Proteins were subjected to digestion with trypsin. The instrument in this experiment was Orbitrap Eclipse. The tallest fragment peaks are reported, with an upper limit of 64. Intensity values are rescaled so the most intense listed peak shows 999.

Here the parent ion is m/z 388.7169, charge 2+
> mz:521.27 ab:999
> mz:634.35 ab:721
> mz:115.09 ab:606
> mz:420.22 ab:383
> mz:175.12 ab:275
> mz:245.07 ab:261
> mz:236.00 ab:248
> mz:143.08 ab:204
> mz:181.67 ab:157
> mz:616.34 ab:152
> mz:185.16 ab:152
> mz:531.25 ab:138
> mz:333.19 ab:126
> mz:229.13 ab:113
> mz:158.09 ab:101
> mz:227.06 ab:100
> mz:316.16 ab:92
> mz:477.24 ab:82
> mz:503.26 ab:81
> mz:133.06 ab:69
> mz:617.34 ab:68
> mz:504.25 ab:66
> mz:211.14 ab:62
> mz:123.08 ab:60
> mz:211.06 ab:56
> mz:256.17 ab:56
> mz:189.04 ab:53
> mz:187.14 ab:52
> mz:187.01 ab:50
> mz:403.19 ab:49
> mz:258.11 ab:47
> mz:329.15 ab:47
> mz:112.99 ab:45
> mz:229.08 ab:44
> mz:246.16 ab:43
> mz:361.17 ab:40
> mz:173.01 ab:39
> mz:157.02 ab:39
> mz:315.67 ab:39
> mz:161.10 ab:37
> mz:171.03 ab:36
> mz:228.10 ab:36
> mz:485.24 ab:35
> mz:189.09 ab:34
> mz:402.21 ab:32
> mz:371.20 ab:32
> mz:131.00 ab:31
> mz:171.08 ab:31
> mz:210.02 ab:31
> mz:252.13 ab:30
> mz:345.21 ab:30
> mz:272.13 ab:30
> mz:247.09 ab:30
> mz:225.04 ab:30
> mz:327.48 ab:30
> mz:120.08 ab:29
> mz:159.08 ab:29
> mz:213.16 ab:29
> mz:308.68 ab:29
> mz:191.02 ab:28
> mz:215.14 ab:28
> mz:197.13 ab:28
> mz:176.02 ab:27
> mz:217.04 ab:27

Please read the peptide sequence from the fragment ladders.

Precursor neutral mass is 775.419 Da (m/z 388.7169, charge state 2+).

y series, read from the C-terminus, beginning at water plus a proton (19.018):
y1 175.12: +156.10 = R
y3 333.19: +158.07 = a gap (could be A + S, or G + T, in either order)
y4 420.22: +87.03 = S
y5 521.27: +101.05 = T
y6 634.35: +113.08 = L/I
From: last y ion; to: whole peptide (MH+); difference: 142.08 = a mass that would fit A + A

b series, read from the N-terminus, beginning at a proton (1.007):
b2 143.08: +142.07 = a mass that would fit A + A
b3 256.17: +113.09 = L/I

What the steps support is [142.07 Da]LTS[158.07 Da]R; they leave the rest open. L stands for leucine or isoleucine, which have the same mass.

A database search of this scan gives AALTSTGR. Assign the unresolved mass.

142.07 Da is AA, whose residues add up to 142.074.
158.07 Da is TG, whose residues add up to 158.069.
Peptide mass: 775.419 Da (calculated).

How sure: 99%
Identified fragments: 175.12 y1, 333.19 y3, 420.22 y4, 521.27 y5, 634.35 y6, 143.08 b2, 256.17 b3, 158.09 y1-17, 316.16 y3-17, 402.21 y4-18, 403.19 y4-17, 503.26 y5-18, 616.34 y6-18, 308.68 y6-18^2+, 115.09 a2, 159.08 internal TG, 171.08 internal TS-18, 187.14 internal LT-28, 189.09 internal TS, 197.13 internal LT-18, 215.14 internal LT